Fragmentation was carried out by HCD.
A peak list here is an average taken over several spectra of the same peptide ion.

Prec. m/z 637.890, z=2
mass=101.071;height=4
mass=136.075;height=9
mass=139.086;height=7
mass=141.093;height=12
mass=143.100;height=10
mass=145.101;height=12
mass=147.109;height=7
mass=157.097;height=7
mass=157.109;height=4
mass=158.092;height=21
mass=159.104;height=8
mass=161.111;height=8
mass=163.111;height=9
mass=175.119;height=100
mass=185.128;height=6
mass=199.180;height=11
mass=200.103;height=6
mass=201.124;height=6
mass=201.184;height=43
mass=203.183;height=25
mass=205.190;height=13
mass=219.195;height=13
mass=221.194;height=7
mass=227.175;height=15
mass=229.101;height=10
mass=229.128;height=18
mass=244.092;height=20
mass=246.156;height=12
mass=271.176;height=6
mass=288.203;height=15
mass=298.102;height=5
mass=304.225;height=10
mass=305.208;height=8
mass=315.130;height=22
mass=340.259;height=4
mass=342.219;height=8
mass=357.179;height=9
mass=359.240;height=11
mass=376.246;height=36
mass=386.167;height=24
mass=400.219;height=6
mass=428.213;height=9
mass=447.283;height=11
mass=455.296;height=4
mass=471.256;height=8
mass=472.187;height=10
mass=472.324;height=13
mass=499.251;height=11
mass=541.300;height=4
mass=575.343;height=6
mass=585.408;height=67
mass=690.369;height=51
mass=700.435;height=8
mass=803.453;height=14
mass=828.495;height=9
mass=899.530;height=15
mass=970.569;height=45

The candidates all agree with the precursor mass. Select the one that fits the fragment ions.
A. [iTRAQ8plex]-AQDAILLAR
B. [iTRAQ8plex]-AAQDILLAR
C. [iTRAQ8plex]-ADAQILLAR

Option B: [iTRAQ8plex]-AAQDILLAR. How many b and y ions match? 9 for A, 13 for B and 9 for C.

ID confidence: confident
Marked peaks:
101.071 → imm. Q
157.109 → y1-18
158.092 → y1-17
175.119 → y1
185.128 → internal-LA
199.180 → internal-IL-28
200.103 → internal-AQ
227.175 → internal-IL
229.128 → y2-17
244.092 → internal-QD
246.156 → y2
305.208 → whole tag
315.130 → internal-AQD
340.259 → internal-ILL
357.179 → internal-QDI
359.240 → y3
376.246 → b1
428.213 → internal-AQDI
447.283 → b2
455.296 → y4-17
472.324 → y4
575.343 → b3
585.408 → y5
690.369 → b4
700.435 → y6
803.453 → b5
828.495 → y7
899.530 → y8